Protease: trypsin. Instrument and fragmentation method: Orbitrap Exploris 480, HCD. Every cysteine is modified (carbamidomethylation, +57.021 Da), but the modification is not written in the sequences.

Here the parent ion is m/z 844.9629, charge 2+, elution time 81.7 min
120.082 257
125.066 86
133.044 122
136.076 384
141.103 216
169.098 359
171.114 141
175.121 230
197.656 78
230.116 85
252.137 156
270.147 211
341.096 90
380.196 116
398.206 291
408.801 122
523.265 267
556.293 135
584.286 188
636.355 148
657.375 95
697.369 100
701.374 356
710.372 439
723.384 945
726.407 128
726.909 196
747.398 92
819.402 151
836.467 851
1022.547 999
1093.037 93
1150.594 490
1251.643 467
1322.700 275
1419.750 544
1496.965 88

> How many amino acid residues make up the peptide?
Its length is 15 residues.

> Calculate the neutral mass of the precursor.
Mass (neutral) 1687.911 Da, computed as (m/z − 1.00728) × 2.

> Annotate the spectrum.
175.12 y1 +R, 523.27 y4 +YNA, 636.36 y5 +I, 723.38 y6 +S, 836.47 y7 +I, 1022.55 y8 +W, 1150.59 y9 +Q, 1251.64 y10 +T, 1322.70 y11 +A, 1419.75 y12 +P, 710.37 y12++, 171.11 b2 +LG, 701.37 y12-H2O++, 141.10 int(PA-CO), 169.10 int(PA), 230.12 int(TQ), 252.14 int(PAT-H2O), 270.15 int(PAT), 398.21 int(PATQ), 584.29 int(PATQW), 697.37 int(PATQWI), 136.08 immonium Y

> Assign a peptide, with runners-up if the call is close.
1. LGVPATQWISIYNAR (almost certain, 99%)

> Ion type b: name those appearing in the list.
b2.

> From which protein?
non-specific serine/threonine protein kinase (AT9943_LOCUS10940, A0A7G2EPX0), residues 632 to 646 (other genes whose proteins hold it: 1).